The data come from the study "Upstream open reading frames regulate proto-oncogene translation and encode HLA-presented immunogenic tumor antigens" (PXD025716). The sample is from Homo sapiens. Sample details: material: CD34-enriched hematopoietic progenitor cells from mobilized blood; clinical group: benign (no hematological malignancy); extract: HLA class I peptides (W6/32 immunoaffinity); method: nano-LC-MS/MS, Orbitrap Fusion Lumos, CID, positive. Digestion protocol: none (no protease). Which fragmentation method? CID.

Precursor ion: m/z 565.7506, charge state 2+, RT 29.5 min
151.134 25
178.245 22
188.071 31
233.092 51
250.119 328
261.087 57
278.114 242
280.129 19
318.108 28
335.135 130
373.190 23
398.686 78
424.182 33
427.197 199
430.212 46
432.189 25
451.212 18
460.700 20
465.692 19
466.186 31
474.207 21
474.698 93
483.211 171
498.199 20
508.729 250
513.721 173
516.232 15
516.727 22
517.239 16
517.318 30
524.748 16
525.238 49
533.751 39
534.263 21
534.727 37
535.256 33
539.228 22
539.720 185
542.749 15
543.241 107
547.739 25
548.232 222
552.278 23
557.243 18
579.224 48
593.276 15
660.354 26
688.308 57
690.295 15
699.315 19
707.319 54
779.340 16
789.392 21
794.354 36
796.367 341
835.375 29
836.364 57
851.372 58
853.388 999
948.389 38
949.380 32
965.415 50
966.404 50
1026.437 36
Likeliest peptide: NYGPM[Oxidation]KSGNF
How sure: 0.99
Formula: C49H71N13O16S; Error: +0.4 ppm; Bonds covered: 9 of 9; Residues the ladder does not order: none
Marked peaks: 250.119: a_2, 261.087: b_2-17, 278.114: b_2, 280.129: y_2, 318.108: b_3-17, 335.135: b_3, 373.190: internal-PM[Oxidation]K, 398.686: y_7(2+), 424.182: y_4, 427.197: y_8(2+), 430.212: internal-GPM[Oxidation]K, 432.189: b_4, 474.207: b_9-18(2+), 474.698: b_9-17(2+), 483.211: b_9(2+), 508.729: y_9(2+), 533.751: precursor-64(2+), 534.263: y_5-18, 535.256: y_5-17, 552.278: y_5, 557.243: precursor-17(2+), 579.224: b_5, 690.295: b_6-17, 699.315: y_6, 707.319: b_6, 779.340: y_7-17, 789.392: y_8-64, 794.354: b_7, 796.367: y_7, 835.375: y_8-18, 836.364: y_8-17, 851.372: b_8, 853.388: y_8, 948.389: b_9-17, 965.415: b_9